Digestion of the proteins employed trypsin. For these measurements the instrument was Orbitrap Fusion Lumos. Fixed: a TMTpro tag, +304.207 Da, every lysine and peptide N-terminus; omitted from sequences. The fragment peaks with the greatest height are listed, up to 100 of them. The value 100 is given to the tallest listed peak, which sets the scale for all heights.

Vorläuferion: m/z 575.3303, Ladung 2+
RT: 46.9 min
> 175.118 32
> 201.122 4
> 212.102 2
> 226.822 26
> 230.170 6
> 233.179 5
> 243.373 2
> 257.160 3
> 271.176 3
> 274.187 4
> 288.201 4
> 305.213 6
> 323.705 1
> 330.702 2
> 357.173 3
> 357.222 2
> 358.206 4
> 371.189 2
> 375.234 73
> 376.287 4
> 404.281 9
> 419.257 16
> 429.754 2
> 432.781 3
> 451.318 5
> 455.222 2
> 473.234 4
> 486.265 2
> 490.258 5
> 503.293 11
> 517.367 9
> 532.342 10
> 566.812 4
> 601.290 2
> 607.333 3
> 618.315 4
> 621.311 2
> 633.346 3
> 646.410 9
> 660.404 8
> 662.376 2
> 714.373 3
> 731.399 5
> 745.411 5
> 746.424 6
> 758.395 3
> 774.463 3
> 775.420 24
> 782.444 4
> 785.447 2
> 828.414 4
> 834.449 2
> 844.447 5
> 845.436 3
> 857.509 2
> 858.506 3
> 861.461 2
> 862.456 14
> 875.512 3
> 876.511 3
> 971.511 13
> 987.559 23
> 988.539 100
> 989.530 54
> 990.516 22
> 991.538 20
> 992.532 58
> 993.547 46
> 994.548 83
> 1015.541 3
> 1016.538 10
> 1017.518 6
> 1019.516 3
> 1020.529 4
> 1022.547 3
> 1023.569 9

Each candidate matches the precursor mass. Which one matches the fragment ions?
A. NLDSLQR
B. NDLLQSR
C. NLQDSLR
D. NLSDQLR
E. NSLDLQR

C.

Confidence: firm, 99%
Peak assignments: 175.118 y1, 288.201 y2, 375.234 y3, 490.258 y4, 618.315 y5, 731.399 y6, 419.257 b1, 532.342 b2, 660.404 b3, 775.420 b4, 862.456 b5, 271.176 y2-NH3, 357.222 y3-H2O, 358.206 y3-NH3, 473.234 y4-NH3, 601.290 y5-NH3, 714.373 y6-NH3, 758.395 b4-NH3, 844.447 b5-H2O, 845.436 b5-NH3, 566.812 p-NH3^2, 357.173 int LQD, 305.213 cleaved tag
Likely interfering peptide: VIEQTVR (2+, m/z 574.85): 274.187 y2, 503.293 y4, 517.367 b2, 646.410 b3, 774.463 b4, 875.512 b5